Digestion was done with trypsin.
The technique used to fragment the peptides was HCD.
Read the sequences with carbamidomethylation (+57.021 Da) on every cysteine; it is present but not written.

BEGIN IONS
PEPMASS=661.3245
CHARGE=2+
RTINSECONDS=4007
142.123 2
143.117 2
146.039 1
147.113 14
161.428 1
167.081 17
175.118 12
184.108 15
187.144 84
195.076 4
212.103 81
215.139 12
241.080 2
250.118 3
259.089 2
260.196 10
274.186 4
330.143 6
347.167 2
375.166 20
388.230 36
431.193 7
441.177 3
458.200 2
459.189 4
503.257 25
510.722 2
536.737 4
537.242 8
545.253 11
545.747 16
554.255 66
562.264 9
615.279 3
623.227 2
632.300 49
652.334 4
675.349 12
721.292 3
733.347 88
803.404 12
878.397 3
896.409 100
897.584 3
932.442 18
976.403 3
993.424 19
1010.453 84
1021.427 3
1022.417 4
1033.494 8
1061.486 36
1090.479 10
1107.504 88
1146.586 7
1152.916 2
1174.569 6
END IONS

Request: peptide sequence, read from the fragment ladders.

Precursor record: m/z 661.3245 | charge 2+ | neutral mass 1320.634 Da.

Take water plus a proton (19.018) as the start and read the y series from the C-terminus:
y1 175.118: +156.100 = R
y2 274.186: +99.068 = V
y3 388.230: +114.044 = N
y4 503.257: +115.027 = D
y5 632.300: +129.043 = E
y6 733.347: +101.047 = T
y7 896.409: +163.062 = Y
y8 1010.453: +114.044 = N
y9 1107.504: +97.051 = P
Intact peptide (MH+) less the final y ion: 214.14 = a gap that could be L/I + T

Reading, N- to C-terminus: {214.14}PNYTEDNVR (unresolved stretches are given as masses).

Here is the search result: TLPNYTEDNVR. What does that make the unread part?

The gap of 214.14 is TL, calculated 214.132.
The peptide's calculated mass is 1320.631 Da.

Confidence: very strong
Explained peaks: 175.12 is y1, 274.19 is y2, 388.23 is y3, 503.26 is y4, 632.30 is y5, 733.35 is y6, 896.41 is y7, 1010.45 is y8, 1107.50 is y9, 554.26 is y9(2+), 215.14 is b2, 878.40 is y7-H2O, 993.42 is y8-NH3, 1090.48 is y9-NH3, 545.25 is y9-H2O(2+), 545.75 is y9-NH3(2+), 187.14 is a2, 184.11 is int(PN-CO), 212.10 is int(PN), 375.17 is int(PNY)